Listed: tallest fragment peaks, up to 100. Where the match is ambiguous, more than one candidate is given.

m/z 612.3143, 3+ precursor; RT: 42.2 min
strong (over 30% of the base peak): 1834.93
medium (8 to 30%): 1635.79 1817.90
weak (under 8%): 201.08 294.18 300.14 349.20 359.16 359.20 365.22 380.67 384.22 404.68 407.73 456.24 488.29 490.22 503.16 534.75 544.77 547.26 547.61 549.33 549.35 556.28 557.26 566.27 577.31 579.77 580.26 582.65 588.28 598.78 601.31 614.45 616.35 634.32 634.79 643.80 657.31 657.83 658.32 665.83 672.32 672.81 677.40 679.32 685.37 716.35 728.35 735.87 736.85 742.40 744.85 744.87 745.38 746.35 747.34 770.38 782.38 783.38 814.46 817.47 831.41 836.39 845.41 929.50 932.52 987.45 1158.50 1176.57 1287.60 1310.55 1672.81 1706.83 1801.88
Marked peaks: y2 +FK 294.18; y3 +A 365.22; y5 +AI 549.33; y6 +Q 677.40; y7 +H 814.46; y7++ 407.73; y9++ +C[+57.0215]N 544.77; y10++ +I 601.31; y11++ +E 665.83; y12++ +T 716.35; y13++ +G 744.87; y14 +F 1635.79; y15 +A 1706.83; b6 634.32; b10++ 579.77; b11++ +Q 643.80; b12++ +A 679.32; b13++ +I 735.87; y8-NH3++ 456.24; y11-NH3++ 657.31; y15-NH3++ 845.41; b11-H2O++ 634.79; b15-NH3++ 836.39; precursor 1834.93; internal QAIA 384.22; y13++ iso1 745.38
Proposed peptide: KAFGTEIC[+57.0215]NHQAIAFK, 99%
Modifications: carbamidomethylation on C8 | Chemical formula: C82H127N23O23S | Calculated mass: 1833.9196 Da | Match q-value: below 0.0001 | Stretches of unproven order: C8-N9, F15-K16

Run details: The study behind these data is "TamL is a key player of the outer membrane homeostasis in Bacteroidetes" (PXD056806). Sample from Flavobacterium johnsoniae. Conditions of this sample: medium: CYE medium. The digestion used trypsin. The mass spectrometer was timsTOF Pro.